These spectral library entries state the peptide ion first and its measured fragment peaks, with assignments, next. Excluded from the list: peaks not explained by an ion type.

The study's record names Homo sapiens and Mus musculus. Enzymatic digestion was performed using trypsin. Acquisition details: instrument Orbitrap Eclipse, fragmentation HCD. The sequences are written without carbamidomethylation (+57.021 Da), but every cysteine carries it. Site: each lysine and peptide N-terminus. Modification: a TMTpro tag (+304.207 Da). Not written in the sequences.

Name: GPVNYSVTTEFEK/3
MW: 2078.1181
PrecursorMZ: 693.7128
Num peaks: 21
120.081 14 imm. F
136.076 49 imm. Y
185.092 16 internal TT-H2O
203.103 5 internal TT
305.215 11 cleaved tag
362.236 40 b1
451.320 50 y1
530.363 14 a3
558.358 56 b3
562.352 7 y2-H2O
580.363 33 y2
672.401 100 b4
727.432 34 y3
807.468 6 a5
835.464 18 b5
856.473 10 y4
904.485 36 b6-H2O
922.495 20 b6
957.521 7 y5
1021.563 5 b7
1058.570 5 y6
ID confidence: confident, 99%

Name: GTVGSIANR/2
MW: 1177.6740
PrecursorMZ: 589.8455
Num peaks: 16
158.092 21 y1-NH3
175.119 96 y1
272.136 39 y2-NH3
305.215 20 cleaved tag
343.173 20 y3-NH3
360.199 19 y3
463.284 30 b2
562.352 25 b3
617.337 27 y6
619.374 38 b4
678.410 18 a5
688.396 43 b5-H2O
706.406 100 b5
716.405 21 y7
819.490 25 b6
890.527 19 b7
ID confidence: confident, 99%

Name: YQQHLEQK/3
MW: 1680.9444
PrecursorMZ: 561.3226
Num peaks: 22
136.076 4 imm. Y
223.155 7 internal HL-CO
251.150 7 internal HL
305.215 16 cleaved tag
422.718 4 b4-NH3++
431.231 24 b4++
440.283 9 a1
451.320 29 y1
468.278 46 b1
487.773 5 b5++
552.294 6 b6++
568.342 8 a2
579.379 21 y2
596.337 63 b2
690.411 10 y3-H2O
696.400 19 a3
708.421 30 y3
724.395 100 b3
821.505 19 y4
833.459 7 a4
861.453 11 b4
958.563 6 y5
ID confidence: confident, 99%

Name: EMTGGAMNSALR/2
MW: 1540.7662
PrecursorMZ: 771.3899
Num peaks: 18
158.092 20 y1-NH3
175.119 100 y1
271.176 13 y2-NH3
305.214 23 cleaved tag
359.240 15 y3
406.262 20 a1
434.257 37 b1
446.273 16 y4
543.289 17 y5-NH3
565.298 14 b2
762.389 10 y7
780.387 31 b5
823.430 12 a6
851.425 56 b6
876.434 29 y9
977.483 18 y10
982.466 11 b7
1108.523 58 y11
ID confidence: confident, 99%